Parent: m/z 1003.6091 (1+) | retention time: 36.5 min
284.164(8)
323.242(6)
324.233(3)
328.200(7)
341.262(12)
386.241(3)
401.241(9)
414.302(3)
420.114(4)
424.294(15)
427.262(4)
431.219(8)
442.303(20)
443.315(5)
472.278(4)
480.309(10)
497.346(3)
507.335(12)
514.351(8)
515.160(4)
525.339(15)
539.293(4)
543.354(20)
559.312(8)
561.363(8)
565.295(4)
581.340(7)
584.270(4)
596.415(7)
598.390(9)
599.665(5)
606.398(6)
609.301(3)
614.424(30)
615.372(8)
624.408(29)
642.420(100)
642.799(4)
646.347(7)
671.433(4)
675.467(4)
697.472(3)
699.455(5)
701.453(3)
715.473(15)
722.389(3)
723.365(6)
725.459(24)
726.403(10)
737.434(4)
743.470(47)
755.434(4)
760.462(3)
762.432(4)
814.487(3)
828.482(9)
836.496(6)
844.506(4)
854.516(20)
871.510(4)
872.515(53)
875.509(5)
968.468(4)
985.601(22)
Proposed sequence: KLVTTVTEI (prob. 99%)
Mods: none
Elemental formula: C45H82N10O15
Mass error: +5.7 ppm
Matched intensity: 64%
Backbone bonds with an ion: 8 of 8
From protein: Adenylyl cyclase-associated protein 1 (CAP1, Q01518)
Location: 465-473
Species: Homo sapiens
Neutral mass: 1002.602 Da
Order taken from the database: none
What each peak is:
mz,ion
762.432,y7
875.509,y8
341.262,b3
442.303,b4
543.354,b5
642.420,b6
743.470,b7
872.515,b8
424.294,b4-H2O
525.339,b5-H2O
624.408,b6-H2O
725.459,b7-H2O
854.516,b8-H2O
614.424,a6
715.473,a7
985.601,p-H2O
401.241,VTTV internal
431.219,TVTE internal

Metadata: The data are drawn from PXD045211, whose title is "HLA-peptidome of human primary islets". Sample organism: Homo sapiens. Sample details: material: pancreatic islets; clinical group: non-diabetic donor; treatment: none (untreated); extract: HLA class I-bound peptides (W6/32 immunoprecipitation). The peptides under study were measured in the absence of a protease digestion step. Acquisition instrument: timsTOF SCP.